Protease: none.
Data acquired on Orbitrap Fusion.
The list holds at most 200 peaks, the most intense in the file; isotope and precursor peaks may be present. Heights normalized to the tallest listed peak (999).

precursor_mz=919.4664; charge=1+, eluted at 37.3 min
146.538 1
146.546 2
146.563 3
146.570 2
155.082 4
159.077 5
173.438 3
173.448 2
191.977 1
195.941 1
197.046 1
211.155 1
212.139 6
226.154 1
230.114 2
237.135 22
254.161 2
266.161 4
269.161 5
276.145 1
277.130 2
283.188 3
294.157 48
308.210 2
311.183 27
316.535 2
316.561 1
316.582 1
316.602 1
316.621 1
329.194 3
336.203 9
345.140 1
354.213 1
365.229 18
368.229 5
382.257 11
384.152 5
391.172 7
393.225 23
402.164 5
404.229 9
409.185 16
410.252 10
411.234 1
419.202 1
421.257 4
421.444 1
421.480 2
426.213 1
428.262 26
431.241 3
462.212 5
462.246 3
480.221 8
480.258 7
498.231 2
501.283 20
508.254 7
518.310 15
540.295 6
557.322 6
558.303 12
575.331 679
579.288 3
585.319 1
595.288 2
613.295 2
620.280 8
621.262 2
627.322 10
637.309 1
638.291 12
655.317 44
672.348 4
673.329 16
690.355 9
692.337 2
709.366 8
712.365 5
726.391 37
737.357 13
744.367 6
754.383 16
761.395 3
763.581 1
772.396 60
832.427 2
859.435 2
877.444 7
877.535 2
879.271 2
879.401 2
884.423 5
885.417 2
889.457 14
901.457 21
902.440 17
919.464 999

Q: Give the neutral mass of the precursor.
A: 918.459 Da; that is (m/z − 1.00728) times 1.

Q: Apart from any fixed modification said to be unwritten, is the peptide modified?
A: No, there is none to report.

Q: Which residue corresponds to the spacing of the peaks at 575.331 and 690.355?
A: Gap of 115.024 observed, consistent with residue mass 115.027 for aspartate (D).

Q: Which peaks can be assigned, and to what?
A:
421.257  y3 +RVF
518.310  y4 +P
575.331  y5 +G
690.355  y6 +D
761.395  y7 +A
832.427  y8 +A
159.077  b2 +SA
230.114  b3 +A
345.140  b4 +D
402.164  b5 +G
655.317  b7 +PR
754.383  b8 +V
501.283  y4-NH3
558.303  y5-NH3
672.348  y6-H2O
673.329  y6-NH3
744.367  y7-NH3
384.152  b5-H2O
637.309  b7-H2O
638.291  b7-NH3
737.357  b8-NH3
627.322  a7
726.391  a8
901.457  prec-H2O
902.440  prec-NH3
919.464  prec
155.082  internal GP
254.161  internal PR
311.183  internal GPR
410.252  internal GPRV
426.213  internal DGPR

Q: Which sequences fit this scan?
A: SAADGPRVF
Match confidence: very high, 99%